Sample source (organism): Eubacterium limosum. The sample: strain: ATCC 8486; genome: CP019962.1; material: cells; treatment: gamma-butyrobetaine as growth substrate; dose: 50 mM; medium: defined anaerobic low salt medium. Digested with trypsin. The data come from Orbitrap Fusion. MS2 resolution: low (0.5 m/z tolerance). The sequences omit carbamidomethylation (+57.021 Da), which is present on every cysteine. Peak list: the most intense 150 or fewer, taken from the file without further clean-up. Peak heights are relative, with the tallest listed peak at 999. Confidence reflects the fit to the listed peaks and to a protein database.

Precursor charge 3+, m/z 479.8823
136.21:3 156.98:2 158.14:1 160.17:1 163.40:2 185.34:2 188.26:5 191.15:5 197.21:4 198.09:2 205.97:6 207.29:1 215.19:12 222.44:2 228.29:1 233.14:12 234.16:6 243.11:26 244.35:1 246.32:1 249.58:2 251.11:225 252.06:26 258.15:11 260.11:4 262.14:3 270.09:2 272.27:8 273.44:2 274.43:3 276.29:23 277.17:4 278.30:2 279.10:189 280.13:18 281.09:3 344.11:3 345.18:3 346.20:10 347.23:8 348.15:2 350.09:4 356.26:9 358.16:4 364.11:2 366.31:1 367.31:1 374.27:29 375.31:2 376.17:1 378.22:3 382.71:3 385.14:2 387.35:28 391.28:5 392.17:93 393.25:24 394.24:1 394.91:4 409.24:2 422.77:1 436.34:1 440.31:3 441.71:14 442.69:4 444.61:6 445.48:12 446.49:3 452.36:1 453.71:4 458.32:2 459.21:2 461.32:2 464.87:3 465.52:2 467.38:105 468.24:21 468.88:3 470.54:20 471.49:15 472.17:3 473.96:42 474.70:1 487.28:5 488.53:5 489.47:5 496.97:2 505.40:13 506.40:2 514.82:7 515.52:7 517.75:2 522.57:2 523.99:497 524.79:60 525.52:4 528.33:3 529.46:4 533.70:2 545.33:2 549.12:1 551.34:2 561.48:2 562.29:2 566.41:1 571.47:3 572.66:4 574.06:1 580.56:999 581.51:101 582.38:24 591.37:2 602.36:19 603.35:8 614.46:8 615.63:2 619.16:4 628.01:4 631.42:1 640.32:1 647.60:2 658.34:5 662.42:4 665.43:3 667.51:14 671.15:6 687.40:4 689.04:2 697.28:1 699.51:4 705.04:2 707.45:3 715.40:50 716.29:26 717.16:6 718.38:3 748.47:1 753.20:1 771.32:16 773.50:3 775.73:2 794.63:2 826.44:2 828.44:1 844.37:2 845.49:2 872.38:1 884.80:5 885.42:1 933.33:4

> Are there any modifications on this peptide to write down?
Nope.

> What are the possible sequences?
DYLICSHASDEK (99%)

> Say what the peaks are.
251.11 [a2] | 276.29 [y2] | 279.10 [b2] | 392.17 [b3] | 393.25 [b3 iso1] | 467.38 [y8²⁺] | 473.96 [precursor-H2O³⁺] | 523.99 [y9²⁺] | 580.56 [y10²⁺]

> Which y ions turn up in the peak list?
y2, y8, y9 and y10.